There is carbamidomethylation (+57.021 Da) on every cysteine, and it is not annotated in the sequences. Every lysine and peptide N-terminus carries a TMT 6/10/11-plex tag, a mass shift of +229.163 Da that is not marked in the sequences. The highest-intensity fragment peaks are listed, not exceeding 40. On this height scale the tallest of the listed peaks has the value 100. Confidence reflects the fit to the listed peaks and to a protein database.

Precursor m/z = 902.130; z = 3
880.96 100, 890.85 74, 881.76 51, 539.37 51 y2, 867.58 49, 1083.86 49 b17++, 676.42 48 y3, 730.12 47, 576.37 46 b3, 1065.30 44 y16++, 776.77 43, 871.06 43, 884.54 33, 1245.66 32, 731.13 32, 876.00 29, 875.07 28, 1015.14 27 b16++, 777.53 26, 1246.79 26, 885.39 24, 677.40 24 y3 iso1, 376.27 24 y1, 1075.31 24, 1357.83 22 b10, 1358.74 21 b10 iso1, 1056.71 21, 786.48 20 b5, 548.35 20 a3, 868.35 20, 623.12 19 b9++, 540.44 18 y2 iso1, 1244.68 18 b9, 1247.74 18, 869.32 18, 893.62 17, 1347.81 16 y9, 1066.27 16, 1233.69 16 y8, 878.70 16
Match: SCVPLNTNELNSNENIHYK
Est. probability: 0.90
Modified residues: only the fixed ones
Chemical formula: C110[13C]8H188N30[15N]2O38S
Calculated monoisotopic mass: 2703.3692 Da
Matched intensity: 38%
Cleavages seen: 8 of 18
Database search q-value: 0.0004
Protein: Calmodulin-regulated spectrin-associated protein 2 (CAMSAP2, Q08AD1)

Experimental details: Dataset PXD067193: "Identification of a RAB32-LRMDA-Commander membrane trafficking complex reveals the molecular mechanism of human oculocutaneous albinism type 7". organism=Homo sapiens. The sample: material: GFP-trap pulldown from cultured cells; treatment: GFP-trap pull-down; method: TMT 10plex, high-pH fractionated, SPS-MS3, Proteome Discoverer result file. The protein sample was treated with trypsin for digestion. Ion dissociation was performed by CID. Low-resolution MS/MS; allow 0.5 m/z on fragment masses.